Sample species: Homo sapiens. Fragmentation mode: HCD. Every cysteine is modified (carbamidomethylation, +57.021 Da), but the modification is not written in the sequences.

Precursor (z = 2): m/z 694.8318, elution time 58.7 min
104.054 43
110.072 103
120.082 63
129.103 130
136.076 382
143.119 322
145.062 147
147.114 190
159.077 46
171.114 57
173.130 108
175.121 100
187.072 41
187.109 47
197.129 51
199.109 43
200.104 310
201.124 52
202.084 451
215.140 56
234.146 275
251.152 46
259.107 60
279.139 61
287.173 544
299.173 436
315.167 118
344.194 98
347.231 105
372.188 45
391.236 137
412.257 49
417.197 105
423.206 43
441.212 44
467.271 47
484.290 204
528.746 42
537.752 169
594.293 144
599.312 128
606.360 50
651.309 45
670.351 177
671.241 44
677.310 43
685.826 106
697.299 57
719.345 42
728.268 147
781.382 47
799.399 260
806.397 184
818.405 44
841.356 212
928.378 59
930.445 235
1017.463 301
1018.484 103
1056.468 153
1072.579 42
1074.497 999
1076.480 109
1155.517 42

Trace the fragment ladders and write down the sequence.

The precursor appears at m/z 694.8318 with charge 2+; its neutral mass is 1387.649 Da.

y ions, from the C-terminus, starting at water plus a proton (19.018):
y1 147.114: +128.096 = K
y2 234.146: +87.032 = S
y3 347.231: +113.085 = L/I
y4 484.290: +137.059 = H
y5 599.312: +115.022 = D
y6 670.351: +71.039 = A
y7 799.399: +129.048 = E
y8 930.445: +131.046 = M
y9 1017.463: +87.018 = S
y10 1074.497: +57.034 = G
Remaining mass between the last y ion and MH+: 314.16 = possibly K + W

Stepping through the b ions from the N-terminus, beginning from a proton (1.007):
b2 145.062: +144.055 = possibly G + S
b3 202.084: +57.022 = G
b4 315.167: +113.083 = L/I
b5 372.188: +57.021 = G
b? 1155.517: +783.329 = a gap, left open
Final b -> MH+ less water: 215.13 = possibly K + S

Result: [144.055]GLGSMEADHLSK, incomplete where a mass is shown. Any L could be I.

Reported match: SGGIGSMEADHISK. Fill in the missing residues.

SG weighs 144.053, for the gap of 144.055.
Calculated mass 1387.640 Da; observed 1387.649 Da.

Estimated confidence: 99%
Peak identities: immonium M (104.054) | immonium H (110.072) | y1-H2O (129.103) | internal-GI-CO (143.119) | b2 (145.062) | y1 (147.114) | internal-AD-CO (159.077) | internal-GI (171.114) | internal-IS-CO (173.130) | internal-AD (187.072) | internal-IS (201.124) | b3 (202.084) | y2 (234.146) | internal-HI (251.152) | a4 (287.173) | b4 (315.167) | a5 (344.194) | y3 (347.231) | b5 (372.188) | b6-H2O (441.212) | y4-NH3 (467.271) | y4 (484.290) | y10-H2O++ (528.746) | y10++ (537.752) | y11++ (594.293) | y5 (599.312) | y13++ (651.309) | y6 (670.351) | precursor-H2O++ (685.826) | y7-H2O (781.382) | y7 (799.399) | y8 (930.445) | y9 (1017.463) | y10 (1074.497) | b12 (1155.517)